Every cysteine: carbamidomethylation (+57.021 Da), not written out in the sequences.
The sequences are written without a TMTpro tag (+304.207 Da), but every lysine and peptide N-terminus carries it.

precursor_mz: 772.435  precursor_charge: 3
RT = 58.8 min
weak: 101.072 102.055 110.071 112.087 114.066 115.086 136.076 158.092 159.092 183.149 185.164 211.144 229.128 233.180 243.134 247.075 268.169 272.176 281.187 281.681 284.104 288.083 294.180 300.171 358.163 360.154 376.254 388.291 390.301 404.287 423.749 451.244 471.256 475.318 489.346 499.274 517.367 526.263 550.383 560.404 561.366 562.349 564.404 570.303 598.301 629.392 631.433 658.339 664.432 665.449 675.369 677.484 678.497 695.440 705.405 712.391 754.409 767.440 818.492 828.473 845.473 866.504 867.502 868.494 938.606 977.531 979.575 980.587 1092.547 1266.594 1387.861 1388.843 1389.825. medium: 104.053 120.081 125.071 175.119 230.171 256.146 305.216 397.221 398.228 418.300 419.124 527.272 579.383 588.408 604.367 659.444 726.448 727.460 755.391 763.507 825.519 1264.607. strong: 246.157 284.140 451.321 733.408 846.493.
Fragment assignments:
mz,ion
451.321,y1+
579.383,y2+
726.448,y3+
825.519,y4+
938.606,y5+
376.254,b1+
604.367,b3+
733.408,b4+
846.493,b5+
977.531,b6+
1092.547,b7+
1264.607,b9+
561.366,y2-H2O+
562.349,y2-NH3+
281.681,y2-NH3++
828.473,b5-H2O+
818.492,a5+
288.083,DGD internal
358.163,LDE internal
419.124,MDGD internal
101.072,imm Q
102.055,imm E
104.053,imm M
120.081,imm F
305.216,intact tag
Top candidate: ALDELMDGDIIVFQK, 0.99
Molecular formula: C92[13C]14H173N19[15N]4O31S; Theoretical neutral mass: 2314.2740 Da; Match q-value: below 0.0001; Precursor neutral mass: 2314.283 Da; Residues whose order the peaks leave open: L2-D3, G8-D9

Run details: The sample comes from Mus musculus. Medial prefrontal cortex lysed in SDS buffer with protease inhibitors, reduced with DTT, alkylated with iodoacetamide, acetone precipitated, digested, TMT labelled; LC-MS/MS on Orbitrap Fusion Lumos. The sample: material: medial prefrontal cortex. The proteins had been digested by trypsin. Spectrometer: Orbitrap Fusion Lumos.